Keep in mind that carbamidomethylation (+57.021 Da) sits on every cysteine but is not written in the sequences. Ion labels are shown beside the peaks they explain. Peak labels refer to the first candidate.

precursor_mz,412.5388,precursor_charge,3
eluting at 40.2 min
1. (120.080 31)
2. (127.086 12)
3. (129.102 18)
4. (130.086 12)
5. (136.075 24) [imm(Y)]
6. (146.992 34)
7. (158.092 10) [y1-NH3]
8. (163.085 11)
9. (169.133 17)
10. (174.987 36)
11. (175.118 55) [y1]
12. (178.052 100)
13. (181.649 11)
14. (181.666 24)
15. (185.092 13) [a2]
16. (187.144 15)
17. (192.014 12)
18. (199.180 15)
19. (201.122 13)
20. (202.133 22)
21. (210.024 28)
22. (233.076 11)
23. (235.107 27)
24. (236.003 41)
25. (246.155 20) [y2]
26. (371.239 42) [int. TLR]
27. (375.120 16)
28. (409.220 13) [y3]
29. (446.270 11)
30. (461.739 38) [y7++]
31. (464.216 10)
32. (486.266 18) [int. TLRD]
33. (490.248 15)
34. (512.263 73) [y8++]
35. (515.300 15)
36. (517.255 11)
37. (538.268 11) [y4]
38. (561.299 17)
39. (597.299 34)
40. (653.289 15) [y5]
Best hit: DPTLRDEYAR
Estimated confidence: very high, 99%
Modified residues: none; Error: +0.3 ppm; Bond coverage: 7 of 9; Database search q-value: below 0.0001; Protein match: DNA primase (dnaG, P9WNW1); Neutral mass: 1234.595 Da

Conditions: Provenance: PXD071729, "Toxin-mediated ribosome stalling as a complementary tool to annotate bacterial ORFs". The sample was prepared from Mycobacterium tuberculosis H37Rv. Protease: trypsin. The peptides were measured on Orbitrap Eclipse.